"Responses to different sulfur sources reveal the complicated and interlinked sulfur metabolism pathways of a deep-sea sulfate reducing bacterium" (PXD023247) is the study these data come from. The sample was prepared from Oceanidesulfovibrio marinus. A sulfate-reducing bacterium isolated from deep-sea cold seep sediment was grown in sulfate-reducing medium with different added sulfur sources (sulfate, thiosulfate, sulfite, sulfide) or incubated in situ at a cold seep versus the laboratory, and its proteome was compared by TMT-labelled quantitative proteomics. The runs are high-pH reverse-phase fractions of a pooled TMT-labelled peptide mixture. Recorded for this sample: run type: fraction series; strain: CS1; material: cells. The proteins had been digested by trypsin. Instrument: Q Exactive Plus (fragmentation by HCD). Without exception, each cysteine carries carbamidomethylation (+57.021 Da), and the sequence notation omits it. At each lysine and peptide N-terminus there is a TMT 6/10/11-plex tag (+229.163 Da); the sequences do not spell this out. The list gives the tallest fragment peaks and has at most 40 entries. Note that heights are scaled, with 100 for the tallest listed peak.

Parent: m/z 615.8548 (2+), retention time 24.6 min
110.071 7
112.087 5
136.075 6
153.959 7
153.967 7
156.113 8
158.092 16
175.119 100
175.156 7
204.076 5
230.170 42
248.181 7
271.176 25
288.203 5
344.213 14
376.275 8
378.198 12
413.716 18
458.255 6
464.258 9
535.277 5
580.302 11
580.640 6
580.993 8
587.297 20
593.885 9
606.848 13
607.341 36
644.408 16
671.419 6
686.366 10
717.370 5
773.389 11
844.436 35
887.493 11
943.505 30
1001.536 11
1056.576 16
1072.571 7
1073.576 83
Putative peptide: NNEVSAVLR (0.99)
Mods: only the fixed ones | Matched intensity: 58% | Bond coverage: 7 of 8 | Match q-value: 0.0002 | Observed mass: 1229.695 Da | Residues whose order the peaks leave open: S5-A6
Peak identities:
175.119 → y1+
230.170 → intact tag
607.341 → prec-NH3++
844.436 → b6+
943.505 → b7+
271.176 → y2-NH3+
587.297 → b3+
644.408 → y6+
158.092 → y1-NH3+
344.213 → b1+
606.848 → prec-H2O++
887.493 → y8+
686.366 → b4+
458.255 → b2+
112.087 → R-NH3 immonium
288.203 → y2+